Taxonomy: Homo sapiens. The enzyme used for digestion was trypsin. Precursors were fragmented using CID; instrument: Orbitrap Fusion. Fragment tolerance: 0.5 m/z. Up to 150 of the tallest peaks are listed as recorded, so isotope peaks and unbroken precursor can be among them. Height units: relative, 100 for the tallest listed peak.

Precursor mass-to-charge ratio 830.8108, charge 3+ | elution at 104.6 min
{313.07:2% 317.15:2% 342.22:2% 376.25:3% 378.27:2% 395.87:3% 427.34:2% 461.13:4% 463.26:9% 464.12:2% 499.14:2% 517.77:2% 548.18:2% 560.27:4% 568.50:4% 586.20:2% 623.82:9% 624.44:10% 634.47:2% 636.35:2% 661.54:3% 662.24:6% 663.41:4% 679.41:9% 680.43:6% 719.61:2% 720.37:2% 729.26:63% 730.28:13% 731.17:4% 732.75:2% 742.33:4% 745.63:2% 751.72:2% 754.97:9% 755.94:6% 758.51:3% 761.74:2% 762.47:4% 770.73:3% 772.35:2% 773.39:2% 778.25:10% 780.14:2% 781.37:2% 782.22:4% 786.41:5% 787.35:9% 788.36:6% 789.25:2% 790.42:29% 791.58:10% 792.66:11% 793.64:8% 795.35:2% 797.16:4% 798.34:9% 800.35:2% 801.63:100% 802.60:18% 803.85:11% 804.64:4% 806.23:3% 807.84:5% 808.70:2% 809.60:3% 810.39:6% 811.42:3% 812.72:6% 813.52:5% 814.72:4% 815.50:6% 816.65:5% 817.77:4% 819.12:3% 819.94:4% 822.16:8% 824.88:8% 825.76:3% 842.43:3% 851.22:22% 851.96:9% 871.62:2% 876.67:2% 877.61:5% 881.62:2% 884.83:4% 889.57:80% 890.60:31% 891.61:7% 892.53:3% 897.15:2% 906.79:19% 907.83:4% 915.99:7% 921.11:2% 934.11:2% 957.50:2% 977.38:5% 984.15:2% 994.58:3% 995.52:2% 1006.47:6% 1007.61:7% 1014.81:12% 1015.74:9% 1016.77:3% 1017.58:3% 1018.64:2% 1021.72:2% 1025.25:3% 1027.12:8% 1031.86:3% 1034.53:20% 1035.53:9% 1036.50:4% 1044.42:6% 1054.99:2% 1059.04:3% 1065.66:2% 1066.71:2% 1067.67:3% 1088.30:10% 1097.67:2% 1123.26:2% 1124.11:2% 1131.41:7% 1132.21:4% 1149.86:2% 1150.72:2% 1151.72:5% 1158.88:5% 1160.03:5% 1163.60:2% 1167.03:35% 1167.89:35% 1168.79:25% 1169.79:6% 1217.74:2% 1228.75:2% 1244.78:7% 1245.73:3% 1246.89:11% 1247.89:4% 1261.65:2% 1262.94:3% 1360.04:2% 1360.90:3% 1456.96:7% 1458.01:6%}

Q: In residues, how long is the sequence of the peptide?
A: 17 residues in total.

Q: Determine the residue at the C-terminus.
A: Lysine, symbol K.

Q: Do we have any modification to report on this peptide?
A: Affirmative: a TMT 6/10/11-plex tag on the N-terminus, a TMT 6/10/11-plex tag on K11 and a TMT 6/10/11-plex tag on K17.

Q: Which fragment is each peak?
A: 463.26 y2 +SK(tmt), 679.41 y4 +SE, 889.57 y6 +PL, 1246.89 y7 +K(tmt), 1456.96 y9 +PI, 729.26 y9^2, 851.22 y11^2 +PF, 790.42 b6, 1034.53 b8 +PF, 1244.78 b10 +PI, 801.63 b11^2 +K(tmt), 906.79 b13^2 +PL, 1014.81 b15^2 +SE, 773.39 b6-NH3, 792.66 b11-H2O^2 or y5, 824.88 prec-H2O^3, 464.12 y2 iso1, 791.58 b6 iso1, 890.60 y6 iso1, 1035.53 b8 iso1, 1245.73 b10 iso1, 1247.89 y7 iso1, 1458.01 y9 iso1

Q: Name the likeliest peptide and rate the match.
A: (tmt)-SSGSNQPFPIK(tmt)PLSESK(tmt) [99%]

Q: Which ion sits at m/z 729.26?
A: At m/z 729.26 the ion is y9^2, which denotes the last 9 residues (PIKPLSESK), charge 2+.

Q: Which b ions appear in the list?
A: b6, b8, b10, b11, b13 and b15.

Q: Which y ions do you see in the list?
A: y2, y4, y6, y7, y9 and y11.

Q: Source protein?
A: Palmitoyltransferase ZDHHC20 (ZDHHC20, Q5W0Z9), residues 315 to 331.